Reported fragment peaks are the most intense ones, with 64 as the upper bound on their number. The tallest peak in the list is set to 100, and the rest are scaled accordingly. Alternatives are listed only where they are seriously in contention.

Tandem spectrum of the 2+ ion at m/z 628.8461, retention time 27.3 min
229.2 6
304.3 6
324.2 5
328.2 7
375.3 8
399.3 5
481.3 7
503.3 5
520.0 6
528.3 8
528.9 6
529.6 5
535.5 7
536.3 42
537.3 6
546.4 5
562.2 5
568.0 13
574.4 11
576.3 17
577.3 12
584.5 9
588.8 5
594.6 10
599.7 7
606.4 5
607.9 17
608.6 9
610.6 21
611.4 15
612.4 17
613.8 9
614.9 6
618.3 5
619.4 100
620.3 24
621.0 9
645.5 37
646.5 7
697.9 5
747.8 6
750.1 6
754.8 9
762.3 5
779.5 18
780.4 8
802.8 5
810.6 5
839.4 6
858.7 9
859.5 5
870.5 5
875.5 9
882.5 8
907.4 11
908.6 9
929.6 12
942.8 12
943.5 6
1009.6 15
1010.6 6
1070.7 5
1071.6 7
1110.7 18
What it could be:
#1 VDIANVAAQN(+0.98)LK [0.90]
Formula: C54H93N15O19; Calculated mass: 1255.6772 Da; Backbone bonds with an ion: 7 of 11; Measured neutral mass: 1255.678 Da; Residues the ladder does not order: V1-I3, N5-V6, N10-L11
Fragment assignments: b3 at 328.2 | y3 at 375.3 | b4 at 399.3 | y4 at 503.3 | y5 at 574.4 | b6 at 612.4 | parent-H2O 2+ at 619.4 | y6 at 645.5 | y6 M+1 at 646.5 | y8 at 858.7 | y8 M+1 at 859.5 | b9 at 882.5 | y9 at 929.6 | b11 at 1110.7

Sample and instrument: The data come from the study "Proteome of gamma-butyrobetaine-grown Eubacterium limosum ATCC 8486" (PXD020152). The sample was prepared from Eubacterium limosum. Recorded for this sample: strain: ATCC 8486; genome: CP019962.1; material: cells; treatment: gamma-butyrobetaine as growth substrate; dose: 50 mM; medium: defined anaerobic low salt medium. Proteins were proteolysed with trypsin. The data come from Orbitrap Fusion. Expect fragment mass errors of up to 0.5 m/z.